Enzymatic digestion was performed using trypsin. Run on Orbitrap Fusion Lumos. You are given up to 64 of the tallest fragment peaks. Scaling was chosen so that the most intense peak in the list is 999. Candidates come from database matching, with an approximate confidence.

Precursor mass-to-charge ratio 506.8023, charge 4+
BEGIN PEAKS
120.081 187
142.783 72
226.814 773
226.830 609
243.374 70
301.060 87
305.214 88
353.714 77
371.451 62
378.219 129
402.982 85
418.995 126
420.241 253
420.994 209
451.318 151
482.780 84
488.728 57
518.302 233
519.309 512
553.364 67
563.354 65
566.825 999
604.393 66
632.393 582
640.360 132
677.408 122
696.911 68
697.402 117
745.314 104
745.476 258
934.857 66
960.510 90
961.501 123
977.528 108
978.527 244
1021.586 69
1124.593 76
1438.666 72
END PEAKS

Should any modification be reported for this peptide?
Yes, the peptide carries a TMTpro tag on the N-terminus, deamidation on Q11 and a TMTpro tag on K12.

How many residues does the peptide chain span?
Number of residues: 12.

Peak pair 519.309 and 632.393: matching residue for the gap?
The match is leucine or isoleucine (L/I): gap 113.084, residue mass 113.084.

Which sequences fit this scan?
[TMTpro]-DVILFPAMRPQ[Deamidated]K[TMTpro]
Posterior probability: 0.95
Not ruled out: none

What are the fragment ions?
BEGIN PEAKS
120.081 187 imm(F)
142.783 72 ?
226.814 773 ?
226.830 609 ?
243.374 70 ?
301.060 87 ?
305.214 88 tag ion
353.714 77 ?
371.451 62 ?
378.219 129 y7^3
402.982 85 ?
418.995 126 ?
420.241 253 b1
420.994 209 ?
451.318 151 y1
482.780 84 y5^2
488.728 57 ?
518.302 233 y6^2
519.309 512 b2
553.364 67 ?
563.354 65 ?
566.825 999 y7^2
604.393 66 a3
632.393 582 b3
640.360 132 y8^2
677.408 122 y3
696.911 68 ?
697.402 117 ?
745.314 104 ?
745.476 258 b4
934.857 66 ?
960.510 90 ?
961.501 123 ?
977.528 108 ?
978.527 244 ?
1021.586 69 ?
1124.593 76 ?
1438.666 72 ?
END PEAKS

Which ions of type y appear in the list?
y1, y3, y5, y6, y7 and y8.